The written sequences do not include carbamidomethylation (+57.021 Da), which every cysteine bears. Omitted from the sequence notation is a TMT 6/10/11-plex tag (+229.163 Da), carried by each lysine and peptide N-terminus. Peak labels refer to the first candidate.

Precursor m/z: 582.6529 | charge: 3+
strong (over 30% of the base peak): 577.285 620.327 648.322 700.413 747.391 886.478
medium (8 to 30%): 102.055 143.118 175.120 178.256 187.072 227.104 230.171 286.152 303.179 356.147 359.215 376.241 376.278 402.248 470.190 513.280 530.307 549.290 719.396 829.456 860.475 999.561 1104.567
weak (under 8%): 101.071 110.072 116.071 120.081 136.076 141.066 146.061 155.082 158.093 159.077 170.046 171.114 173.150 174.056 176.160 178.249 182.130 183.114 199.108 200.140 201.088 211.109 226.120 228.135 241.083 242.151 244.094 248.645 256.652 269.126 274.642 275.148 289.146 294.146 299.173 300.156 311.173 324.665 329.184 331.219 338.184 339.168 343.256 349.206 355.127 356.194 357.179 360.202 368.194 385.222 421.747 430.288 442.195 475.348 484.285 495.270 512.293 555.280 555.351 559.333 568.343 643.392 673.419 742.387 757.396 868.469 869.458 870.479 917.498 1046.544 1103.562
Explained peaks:
- y1, 175.12
- y2, 303.18
- y3, 402.25
- y4, 530.31
- y5, 643.39
- y6, 700.41
- y7, 829.46
- y8, 886.48
- y9, 999.56
- b1, 359.22
- b2, 577.29
- b3, 648.32
- b4, 747.39
- b5, 860.48
- b6, 917.50
- b7, 1046.54
- b8, 1103.56
- y1-NH3, 158.09
- y2-NH3, 286.15
- y3-NH3, 385.22
- y4-H2O, 512.29
- y4-NH3, 513.28
- y8-H2O, 868.47
- y8-NH3, 869.46
- a1, 331.22
- a2, 549.29
- a3, 620.33
- a4, 719.40
- internal AV-CO, 143.12
- internal GE-CO, 159.08
- internal AV, 171.11
- internal GE, 187.07
- internal QV-CO, 200.14
- internal QV, 228.14
- internal IQ, 242.15
- internal GEG, 244.09
- internal GIQ, 299.17
- internal LGE, 300.16
- internal QVQ, 356.19
- internal LGEG, 357.18
- imm. Q, 101.07
- imm. E, 102.06
- tag ion, 230.17
- b8 isotope, 1104.57
Assignment: EW[+31.9898]AVLGEGIQVQR (prob. 90%)
Modified residues: dioxidation on W2 | Chemical formula: C74[13C]4H125N20[15N]O24 | Bond coverage: 12 of 12 | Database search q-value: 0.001 | From protein: Methionine--tRNA ligase (metG, B8FY31) | Position in protein: 486-498 | Organism: Desulfitobacterium hafniense | Precursor neutral mass: 1744.937 Da

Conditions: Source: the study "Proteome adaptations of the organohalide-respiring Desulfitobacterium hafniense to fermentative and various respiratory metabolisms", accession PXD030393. The biological material was derived from Desulfitobacterium hafniense DCB-2. The sample: strain: DCB-2; material: cells; extract: OFF-Gel peptide fraction; fraction: 02. Protease used: trypsin. Which instrument and fragmentation? Orbitrap Fusion Lumos and HCD.